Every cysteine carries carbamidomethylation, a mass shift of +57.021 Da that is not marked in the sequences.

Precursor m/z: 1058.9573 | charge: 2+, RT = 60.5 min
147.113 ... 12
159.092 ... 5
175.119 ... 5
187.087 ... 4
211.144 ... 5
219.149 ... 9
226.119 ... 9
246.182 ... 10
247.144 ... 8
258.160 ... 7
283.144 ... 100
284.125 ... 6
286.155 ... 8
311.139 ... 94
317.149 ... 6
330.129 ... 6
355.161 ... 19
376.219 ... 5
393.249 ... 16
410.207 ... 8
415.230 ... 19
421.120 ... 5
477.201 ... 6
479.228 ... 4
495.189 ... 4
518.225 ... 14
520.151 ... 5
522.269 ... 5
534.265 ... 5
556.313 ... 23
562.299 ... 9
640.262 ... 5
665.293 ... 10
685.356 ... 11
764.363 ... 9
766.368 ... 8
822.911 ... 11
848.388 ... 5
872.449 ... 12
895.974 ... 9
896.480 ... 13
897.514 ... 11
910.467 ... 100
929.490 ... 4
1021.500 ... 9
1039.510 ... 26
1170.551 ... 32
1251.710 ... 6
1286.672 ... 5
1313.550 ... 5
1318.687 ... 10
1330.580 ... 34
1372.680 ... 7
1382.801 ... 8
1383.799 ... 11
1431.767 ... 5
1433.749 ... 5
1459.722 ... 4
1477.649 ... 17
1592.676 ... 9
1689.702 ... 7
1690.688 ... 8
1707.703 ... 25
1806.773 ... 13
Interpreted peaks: [(147.113, "y1"), (246.182, "y2"), (393.249, "y3"), (556.313, "y4"), (685.356, "y5"), (910.467, "y7"), (1039.510, "y8"), (1170.551, "y9"), (1330.580, "y10"), (1477.649, "y11"), (1592.676, "y12"), (1707.703, "y13"), (1806.773, "y14"), (311.139, "b2"), (410.207, "b3"), (640.262, "b5"), (1021.500, "y8-18"), (1313.550, "y10-17"), (1689.702, "y13-18"), (1690.688, "y13-17"), (283.144, "a2"), (219.149, "int(FV-28)"), (226.119, "int(PQ)"), (247.144, "int(FV)"), (330.129, "int(VS[+27.9949]D)"), (355.161, "int(EPQ)"), (421.120, "int(CME)"), (477.201, "int(FVS[+27.9949]D)"), (518.225, "int(PQEY)"), (665.293, "int(PQEYF)"), (764.363, "int(PQEYFV)")]
First choice: YFVS[+27.9949]DFCMEPQEYFVK, very likely
Monoisotopic mass: 2115.8958 Da; Precursor error: +2.0 ppm; Share of listed intensity explained: 74%; Backbone bonds with an ion: 13 of 15; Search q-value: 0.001; Precursor neutral mass: 2115.900 Da; Residues whose order the peaks leave open: Y1-F2, P10-Q11

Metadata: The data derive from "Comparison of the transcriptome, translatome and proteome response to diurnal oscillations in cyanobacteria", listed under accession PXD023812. The sample under study is from Synechocystis sp. PCC 6803 substr. GT-I. Cleaved with trypsin. Instrument: Q Exactive HF; fragmentation: HCD.